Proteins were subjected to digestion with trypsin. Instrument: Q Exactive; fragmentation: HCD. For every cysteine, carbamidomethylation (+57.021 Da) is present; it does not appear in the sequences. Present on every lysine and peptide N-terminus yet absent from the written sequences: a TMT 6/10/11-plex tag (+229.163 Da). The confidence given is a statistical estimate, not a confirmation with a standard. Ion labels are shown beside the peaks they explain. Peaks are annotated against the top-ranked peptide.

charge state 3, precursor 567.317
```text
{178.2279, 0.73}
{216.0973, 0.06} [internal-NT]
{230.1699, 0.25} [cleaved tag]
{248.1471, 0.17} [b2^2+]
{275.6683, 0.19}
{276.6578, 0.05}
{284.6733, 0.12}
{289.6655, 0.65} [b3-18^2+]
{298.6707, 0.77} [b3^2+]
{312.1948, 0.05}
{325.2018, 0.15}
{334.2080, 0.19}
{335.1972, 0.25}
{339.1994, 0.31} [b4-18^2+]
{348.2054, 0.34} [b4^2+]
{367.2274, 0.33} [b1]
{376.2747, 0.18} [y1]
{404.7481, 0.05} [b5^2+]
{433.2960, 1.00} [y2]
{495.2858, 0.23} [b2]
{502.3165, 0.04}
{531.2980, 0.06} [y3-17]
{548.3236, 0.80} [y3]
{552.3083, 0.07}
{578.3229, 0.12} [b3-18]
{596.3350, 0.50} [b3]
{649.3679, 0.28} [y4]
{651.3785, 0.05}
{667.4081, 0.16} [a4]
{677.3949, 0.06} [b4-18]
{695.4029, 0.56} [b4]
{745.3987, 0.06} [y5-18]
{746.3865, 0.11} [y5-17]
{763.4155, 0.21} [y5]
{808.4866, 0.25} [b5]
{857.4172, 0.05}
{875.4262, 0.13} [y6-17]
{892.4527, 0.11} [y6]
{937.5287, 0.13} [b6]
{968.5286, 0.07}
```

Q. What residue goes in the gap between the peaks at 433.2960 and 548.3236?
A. The peaks are 115.0276 apart, matching asparagine (N) with deamidation with residue mass 115.0269.

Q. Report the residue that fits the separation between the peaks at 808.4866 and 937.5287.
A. The gap comes to 129.0421. The residue that fits is glutamate (E), residue mass 129.0426.

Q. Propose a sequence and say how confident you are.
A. HQTVLENTN[Deamidated]GK
Confidence in the match: 0.99
Other candidates: n/a

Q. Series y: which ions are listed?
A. y1, y2, y3, y4, y5 and y6.

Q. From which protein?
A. Serotransferrin (Tf, P12346), residues 554 to 564; the same sequence is also encoded elsewhere (other genes: 1).

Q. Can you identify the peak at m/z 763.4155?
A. The peak at m/z 763.4155 comes from y5, that is, the last 5 residues (NTNGK), charge 1+.

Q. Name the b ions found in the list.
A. b1, b2, b3, b4, b5 and b6.